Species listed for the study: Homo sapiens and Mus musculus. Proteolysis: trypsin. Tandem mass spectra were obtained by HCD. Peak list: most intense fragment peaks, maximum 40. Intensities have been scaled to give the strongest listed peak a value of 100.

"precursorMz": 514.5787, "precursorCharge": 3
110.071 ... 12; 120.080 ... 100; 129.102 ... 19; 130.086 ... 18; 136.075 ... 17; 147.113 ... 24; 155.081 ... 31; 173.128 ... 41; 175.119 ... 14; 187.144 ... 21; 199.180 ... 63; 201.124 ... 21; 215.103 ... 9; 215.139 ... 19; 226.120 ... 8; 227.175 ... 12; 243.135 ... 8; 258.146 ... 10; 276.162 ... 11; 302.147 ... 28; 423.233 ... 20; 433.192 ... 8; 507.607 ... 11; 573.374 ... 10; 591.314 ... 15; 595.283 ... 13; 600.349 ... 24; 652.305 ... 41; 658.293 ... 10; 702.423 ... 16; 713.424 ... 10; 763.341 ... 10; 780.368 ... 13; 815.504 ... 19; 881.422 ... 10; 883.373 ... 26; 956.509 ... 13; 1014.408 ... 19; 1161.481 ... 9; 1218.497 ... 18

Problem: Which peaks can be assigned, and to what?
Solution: 120.080 = imm. F, 199.180 = a2, 652.305 = y6, 155.081 = internal PG, 302.147 = internal PGF, 883.373 = y8, 423.233 = y3, 1014.408 = y9, 1218.497 = y11, 175.119 = y1, 780.368 = y7, 595.283 = y5, 227.175 = b2, 276.162 = y2, 658.293 = y12++, 763.341 = y7-NH3, 1161.481 = y10, 433.192 = y8-H2O++

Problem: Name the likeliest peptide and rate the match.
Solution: IIPGFMCQGGDFTR (confidence 0.99)

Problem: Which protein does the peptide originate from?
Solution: Peptidyl-prolyl cis-trans isomerase A-like 4F (PPIAL4F, P0DN26, Homo sapiens), residues 56 to 69 (other genes whose proteins hold it: 6).

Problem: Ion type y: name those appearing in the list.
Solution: y1, y2, y3, y5, y6, y7, y8, y9, y10, y11 and y12.

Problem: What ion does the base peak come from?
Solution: At m/z 120.080 the ion is imm. F, which denotes the immonium ion of phenylalanine.